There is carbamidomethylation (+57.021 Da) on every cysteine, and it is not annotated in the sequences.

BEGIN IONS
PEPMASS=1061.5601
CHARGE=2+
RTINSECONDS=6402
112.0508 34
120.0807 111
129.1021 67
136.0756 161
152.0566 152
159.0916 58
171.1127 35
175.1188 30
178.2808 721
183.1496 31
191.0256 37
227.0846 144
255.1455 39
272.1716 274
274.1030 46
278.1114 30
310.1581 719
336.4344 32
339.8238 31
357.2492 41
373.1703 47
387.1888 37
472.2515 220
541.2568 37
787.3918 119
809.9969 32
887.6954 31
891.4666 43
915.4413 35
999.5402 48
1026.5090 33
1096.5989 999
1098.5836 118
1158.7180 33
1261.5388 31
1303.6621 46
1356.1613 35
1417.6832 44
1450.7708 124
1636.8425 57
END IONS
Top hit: VASDIWK(bio)PVLSIDAEPR
Confidence: 90%
PTMs: biotinylation on K7
Molecular formula: C96H152N24O28S
Calculated monoisotopic mass: 2121.0929 Da
Explained intensity: 44%
Bond coverage: 10 of 16
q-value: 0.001
Neutral mass: 2121.106 Da
Identified fragments: {"imm(W)": 159.0916, "b2": 171.1127, "y1": 175.1188, "y2-NH3": 255.1455, "y2": 272.1716, "ASD internal": 274.1030, "b4": 373.1703, "ASDI internal": 387.1888, "y4": 472.2515, "WK(bio) internal": 541.2568, "y7": 787.3918, "y9": 999.5402, "b7": 1026.5090, "y10": 1096.5989, "y11": 1450.7708, "y12": 1636.8425}

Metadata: The biological source of the sample is Mus musculus. Proximity labelling (BioID with BioSITe peptide enrichment) in mouse fibroblasts maps proteins at the nuclear lamina and lamin-associated domains (LADs). Cells expressing BirA-m6A-tracer with DD-Dam-LMNB1 were grown with or without shield-1 ligand, and compared with LAP2β-BioID and BirA-m6A-tracer-only controls. Protease: trypsin. Run on LTQ Orbitrap, fragmented with HCD.